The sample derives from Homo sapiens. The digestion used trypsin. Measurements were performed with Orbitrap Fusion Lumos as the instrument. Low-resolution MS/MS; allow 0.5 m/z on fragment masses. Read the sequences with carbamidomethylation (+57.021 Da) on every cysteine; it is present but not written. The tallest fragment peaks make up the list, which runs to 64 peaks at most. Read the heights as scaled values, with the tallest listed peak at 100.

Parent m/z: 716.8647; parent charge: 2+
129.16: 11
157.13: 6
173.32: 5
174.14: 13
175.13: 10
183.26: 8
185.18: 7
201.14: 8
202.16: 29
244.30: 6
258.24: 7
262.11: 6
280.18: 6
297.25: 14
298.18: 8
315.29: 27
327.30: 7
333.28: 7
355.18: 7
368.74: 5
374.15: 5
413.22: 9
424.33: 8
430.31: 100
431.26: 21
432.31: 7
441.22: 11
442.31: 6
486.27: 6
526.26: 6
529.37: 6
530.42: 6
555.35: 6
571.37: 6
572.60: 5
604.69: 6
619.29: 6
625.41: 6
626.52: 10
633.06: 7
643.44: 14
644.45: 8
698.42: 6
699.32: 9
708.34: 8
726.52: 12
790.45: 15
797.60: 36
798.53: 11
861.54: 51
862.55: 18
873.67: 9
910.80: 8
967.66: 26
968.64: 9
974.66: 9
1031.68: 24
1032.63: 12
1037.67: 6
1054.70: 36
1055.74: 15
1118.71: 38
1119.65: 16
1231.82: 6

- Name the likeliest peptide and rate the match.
  NSLSGIAM(ox)NVPASR
Estimated confidence: 99%

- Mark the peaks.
  - y1-H2O, 157.13
- a2, 174.14
- b2-NH3, 185.18
- b2, 202.16
- y2-H2O, 244.30
- y2, 262.11
- b3-H2O, 297.25
- b3, 315.29
- y3, 333.28
- y4-NH3, 413.22
- y4, 430.31
- b5-H2O, 441.22
- y5, 529.37
- b6-NH3, 555.35
- y6 or b7, 643.44
- y7 or b8, 790.45
- y8, 861.54
- y8 13C, 862.55
- y9, 974.66
- y10, 1031.68
- y10 13C, 1032.63
- y11, 1118.71
- y11 13C, 1119.65
- y12, 1231.82

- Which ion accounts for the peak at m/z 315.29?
  The signal at m/z 315.29 corresponds to b3, namely the first 3 residues (NSL), charge 1+.

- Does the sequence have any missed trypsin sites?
  No, none.

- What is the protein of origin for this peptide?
  Ubinuclein-2 (UBN2, Q6ZU65), residues 1161 to 1174.

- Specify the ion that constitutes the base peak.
  The peak at m/z 430.31 is y4: the last 4 residues (PASR), charge 1+.